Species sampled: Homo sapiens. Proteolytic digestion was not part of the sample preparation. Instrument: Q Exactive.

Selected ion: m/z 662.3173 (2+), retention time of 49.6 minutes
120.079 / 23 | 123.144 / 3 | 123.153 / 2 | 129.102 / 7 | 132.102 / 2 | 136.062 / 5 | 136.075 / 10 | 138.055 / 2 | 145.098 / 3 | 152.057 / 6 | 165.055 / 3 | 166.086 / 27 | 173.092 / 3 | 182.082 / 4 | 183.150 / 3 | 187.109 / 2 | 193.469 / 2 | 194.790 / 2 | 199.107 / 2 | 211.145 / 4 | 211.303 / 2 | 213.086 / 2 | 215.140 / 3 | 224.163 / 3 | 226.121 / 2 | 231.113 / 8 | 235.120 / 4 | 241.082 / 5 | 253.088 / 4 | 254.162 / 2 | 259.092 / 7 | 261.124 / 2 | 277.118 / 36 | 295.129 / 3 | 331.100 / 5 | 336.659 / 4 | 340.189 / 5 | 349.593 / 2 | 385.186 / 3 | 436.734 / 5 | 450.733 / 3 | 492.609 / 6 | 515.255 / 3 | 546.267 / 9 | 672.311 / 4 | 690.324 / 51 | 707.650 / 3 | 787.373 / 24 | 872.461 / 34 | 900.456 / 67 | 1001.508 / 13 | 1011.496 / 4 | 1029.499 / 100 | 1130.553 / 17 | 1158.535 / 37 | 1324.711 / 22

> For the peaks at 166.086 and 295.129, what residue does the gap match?
A residue mass of 129.043, that of glutamate (E), matches the observed gap of 129.043.

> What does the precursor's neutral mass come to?
1322.620 Da; that is (m/z − 1.00728) times 2.

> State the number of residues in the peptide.
Its length is 11 residues.

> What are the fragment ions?
166.086 [y1 +F], 295.129 [y2 +E], 254.162 [b2 +RP], 546.267 [b4 +YE], 690.324 [b6 +SG], 787.373 [b7 +P], 900.456 [b8 +L], 450.733 [b8 2+], 1029.499 [b9 +E], 515.255 [b9 2+], 1158.535 [b10 +E], 277.118 [y2-H2O], 672.311 [b6-H2O], 336.659 [b6-H2O 2+], 385.186 [b7-H2O 2+], 1011.496 [b9-H2O], 872.461 [a8], 1001.508 [a9], 1130.553 [a10], 183.150 [internal PL-CO], 211.145 [internal PL], 241.082 [internal EE-H2O], 259.092 [internal EE], 261.124 [internal PY], 340.189 [internal PLE], 120.079 [Imm-F], 136.075 [Imm-Y]

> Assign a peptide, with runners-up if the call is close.
RPYESGPLEEF, probability 0.99